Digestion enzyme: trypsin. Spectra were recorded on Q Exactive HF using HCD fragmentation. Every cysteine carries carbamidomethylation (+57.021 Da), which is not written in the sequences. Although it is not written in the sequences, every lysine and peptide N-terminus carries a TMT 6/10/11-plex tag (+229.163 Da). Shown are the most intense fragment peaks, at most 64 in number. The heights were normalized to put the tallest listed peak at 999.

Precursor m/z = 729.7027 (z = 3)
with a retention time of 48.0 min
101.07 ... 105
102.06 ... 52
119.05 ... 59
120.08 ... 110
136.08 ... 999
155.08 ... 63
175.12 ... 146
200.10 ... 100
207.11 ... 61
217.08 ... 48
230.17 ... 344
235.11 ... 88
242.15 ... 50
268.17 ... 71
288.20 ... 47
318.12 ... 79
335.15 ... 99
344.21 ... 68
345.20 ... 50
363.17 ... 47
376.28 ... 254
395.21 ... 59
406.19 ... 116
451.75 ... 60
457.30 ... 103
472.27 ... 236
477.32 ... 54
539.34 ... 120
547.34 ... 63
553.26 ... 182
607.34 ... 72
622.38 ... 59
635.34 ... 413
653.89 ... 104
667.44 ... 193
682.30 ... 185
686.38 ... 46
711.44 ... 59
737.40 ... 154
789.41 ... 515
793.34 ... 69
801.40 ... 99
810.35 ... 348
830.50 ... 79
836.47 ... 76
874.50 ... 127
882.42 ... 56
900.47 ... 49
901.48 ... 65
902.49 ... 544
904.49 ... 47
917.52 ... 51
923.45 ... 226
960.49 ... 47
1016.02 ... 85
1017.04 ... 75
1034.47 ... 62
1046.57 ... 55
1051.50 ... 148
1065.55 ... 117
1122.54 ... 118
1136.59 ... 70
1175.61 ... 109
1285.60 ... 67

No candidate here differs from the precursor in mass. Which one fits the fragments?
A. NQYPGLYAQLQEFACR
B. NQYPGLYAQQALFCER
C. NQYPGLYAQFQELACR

A, NQYPGLYAQLQEFACR.

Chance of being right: 0.99
Assigned peaks: 101.07 imm Q | 102.06 imm E | 120.08 imm F | 136.08 imm Y | 155.08 int(PG) | 175.12 y1 | 200.10 int(AQ) | 207.11 int(YA-CO) | 230.17 intact tag | 235.11 int(YA) | 242.15 int(QL) | 268.17 int(PGL) | 318.12 y2-NH3 | 335.15 y2 | 344.21 b1 | 363.17 int(YAQ) | 406.19 y3 | 472.27 b2 | 553.26 y4 | 607.34 a3 | 635.34 b3 | 682.30 y5 | 789.41 b5 | 793.34 y6-NH3 | 810.35 y6 | 874.50 a6 | 902.49 b6 | 923.45 y7 | 1034.47 y8-NH3 | 1051.50 y8 | 1065.55 b7 | 1122.54 y9 | 1136.59 b8 | 1285.60 y10
Probable co-eluting peptide: NLPIYSEEIVDM(ox)YK, 3+, precursor 730.06. Ions: 376.28 y1 | 457.30 b2 | 539.34 y2 | 667.44 b4 | 686.38 y3 | 801.40 y4 | 830.50 b5 | 900.47 y5 | 1046.57 b7 | 1175.61 b8